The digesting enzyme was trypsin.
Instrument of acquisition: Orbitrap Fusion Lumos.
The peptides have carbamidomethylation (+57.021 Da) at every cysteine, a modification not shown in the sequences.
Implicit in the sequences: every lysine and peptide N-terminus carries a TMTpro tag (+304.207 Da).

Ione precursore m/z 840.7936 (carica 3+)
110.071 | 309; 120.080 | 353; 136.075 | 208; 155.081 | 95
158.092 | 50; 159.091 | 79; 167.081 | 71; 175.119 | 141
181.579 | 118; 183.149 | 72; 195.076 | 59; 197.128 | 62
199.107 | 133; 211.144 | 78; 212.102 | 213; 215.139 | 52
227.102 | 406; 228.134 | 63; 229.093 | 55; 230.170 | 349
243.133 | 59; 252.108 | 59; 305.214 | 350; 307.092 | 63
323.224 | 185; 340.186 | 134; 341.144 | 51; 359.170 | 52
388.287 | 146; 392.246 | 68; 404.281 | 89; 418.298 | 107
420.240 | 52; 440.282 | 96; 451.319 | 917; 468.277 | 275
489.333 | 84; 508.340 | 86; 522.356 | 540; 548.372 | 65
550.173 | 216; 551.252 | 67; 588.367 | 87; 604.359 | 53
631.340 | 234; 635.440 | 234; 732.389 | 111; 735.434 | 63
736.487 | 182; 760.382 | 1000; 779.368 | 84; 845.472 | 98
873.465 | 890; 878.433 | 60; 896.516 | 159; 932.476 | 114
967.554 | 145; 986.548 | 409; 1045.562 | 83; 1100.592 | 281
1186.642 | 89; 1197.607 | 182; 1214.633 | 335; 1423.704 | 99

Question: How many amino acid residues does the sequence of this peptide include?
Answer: Peptide length = 16 residues.

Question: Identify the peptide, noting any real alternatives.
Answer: YYEILNNPELACTLAK [firm, 99%]

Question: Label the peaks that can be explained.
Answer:
ion	m/z
y1	451.319
y2	522.356
y3	635.440
y4	736.487
y5	896.516
y6	967.554
b1	468.277
b2	631.340
b3	760.382
b4	873.465
b5	986.548
b6	1100.592
b7	1214.633
b7-NH3	1197.607
b9-NH3	1423.704
a1	440.282
a3	732.389
a4	845.472
a7	1186.642
int TL-H2O	197.128
int PE-CO	199.107
int NP	212.102
int TL	215.139
int PE	227.102
int LN	228.134
int NN	229.093
int EI	243.133
int PEL	340.186
int NPE	341.144
Y immonium	136.075
cleaved tag	305.214